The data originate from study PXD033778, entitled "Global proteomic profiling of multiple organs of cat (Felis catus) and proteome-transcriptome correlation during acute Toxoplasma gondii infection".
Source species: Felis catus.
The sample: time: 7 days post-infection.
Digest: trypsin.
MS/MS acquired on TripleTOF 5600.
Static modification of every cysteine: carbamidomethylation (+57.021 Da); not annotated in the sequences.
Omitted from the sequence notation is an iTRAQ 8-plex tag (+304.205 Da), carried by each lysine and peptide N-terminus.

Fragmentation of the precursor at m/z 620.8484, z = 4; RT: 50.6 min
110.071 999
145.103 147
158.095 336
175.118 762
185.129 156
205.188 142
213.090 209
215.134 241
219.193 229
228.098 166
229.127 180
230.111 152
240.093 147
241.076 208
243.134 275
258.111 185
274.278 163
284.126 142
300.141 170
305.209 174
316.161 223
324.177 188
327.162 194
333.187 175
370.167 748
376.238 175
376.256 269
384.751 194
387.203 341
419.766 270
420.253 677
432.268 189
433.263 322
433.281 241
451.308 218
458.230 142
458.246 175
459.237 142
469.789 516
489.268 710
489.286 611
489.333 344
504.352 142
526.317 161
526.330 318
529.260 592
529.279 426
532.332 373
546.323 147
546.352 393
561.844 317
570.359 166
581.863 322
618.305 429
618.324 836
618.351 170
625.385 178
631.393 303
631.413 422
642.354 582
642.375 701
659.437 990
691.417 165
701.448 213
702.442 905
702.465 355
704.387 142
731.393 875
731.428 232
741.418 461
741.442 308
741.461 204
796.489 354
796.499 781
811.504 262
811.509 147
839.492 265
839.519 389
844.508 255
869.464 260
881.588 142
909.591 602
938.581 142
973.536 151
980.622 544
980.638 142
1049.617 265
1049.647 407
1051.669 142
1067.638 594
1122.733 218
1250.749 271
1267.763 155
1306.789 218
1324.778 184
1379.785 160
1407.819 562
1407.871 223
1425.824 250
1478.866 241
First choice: QVVAHVLAQEQELLEGVSAR
How sure: very strong
Modified residues: only the fixed ones
Elemental formula: C101[13C]7H182N31[15N]O34
Error: -2.3 ppm
Matched intensity: 33%
Backbone bonds with an ion: 16 of 19
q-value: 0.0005
Protein's organism: Felis catus
Measured neutral mass: 2479.364 Da
Order not shown by the fragments: E12-L13, G16-V17, S18-A19
Annotation:
ion	m/z
y1	175.12
y3	333.19
y5	489.29
y6	618.32
y7	731.39
y9	973.54
b1	433.26
b2	532.33
b3	631.41
b4	702.44
b5	839.49
b5^2+	420.25
b6	938.58
b6^2+	469.79
b7	1051.67
b7^2+	526.33
b8^2+	561.84
b9	1250.75
b10	1379.79
y1-NH3	158.10
y2-NH3	229.13
y3-NH3	316.16
a2	504.35
a5	811.50
imm(H)	110.07
whole tag	305.21